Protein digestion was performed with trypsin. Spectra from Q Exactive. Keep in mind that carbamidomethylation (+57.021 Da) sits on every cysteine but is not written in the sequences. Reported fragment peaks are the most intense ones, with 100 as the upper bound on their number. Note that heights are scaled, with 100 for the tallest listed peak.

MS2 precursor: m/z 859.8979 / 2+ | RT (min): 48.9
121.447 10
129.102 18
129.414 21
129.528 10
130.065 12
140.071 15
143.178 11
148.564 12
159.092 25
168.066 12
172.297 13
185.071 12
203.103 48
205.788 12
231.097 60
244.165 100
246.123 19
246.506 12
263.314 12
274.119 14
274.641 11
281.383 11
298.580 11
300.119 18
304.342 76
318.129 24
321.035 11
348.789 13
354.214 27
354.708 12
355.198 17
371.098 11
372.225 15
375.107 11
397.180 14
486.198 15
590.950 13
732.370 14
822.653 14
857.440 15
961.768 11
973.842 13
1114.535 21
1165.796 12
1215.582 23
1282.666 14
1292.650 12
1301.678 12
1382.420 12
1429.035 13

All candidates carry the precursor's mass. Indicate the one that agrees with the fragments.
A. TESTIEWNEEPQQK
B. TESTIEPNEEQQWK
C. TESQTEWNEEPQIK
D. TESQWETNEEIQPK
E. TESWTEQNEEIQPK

E
Ion types: b and y; matched: 2 for A, 2 for B, 3 for C, 5 for D and 7 for E.

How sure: 0.99
Marked peaks: {"y1-H2O": 129.10, "Imm-W": 159.09, "a2": 203.10, "b2": 231.10, "y2": 244.17, "SW-CO internal": 246.12, "SW internal": 274.12, "b3-H2O": 300.12, "b3": 318.13, "y3-H2O": 354.21, "y3-NH3": 355.20, "y3": 372.23, "b4-H2O": 486.20, "y7": 857.44, "y9": 1114.54, "y10": 1215.58}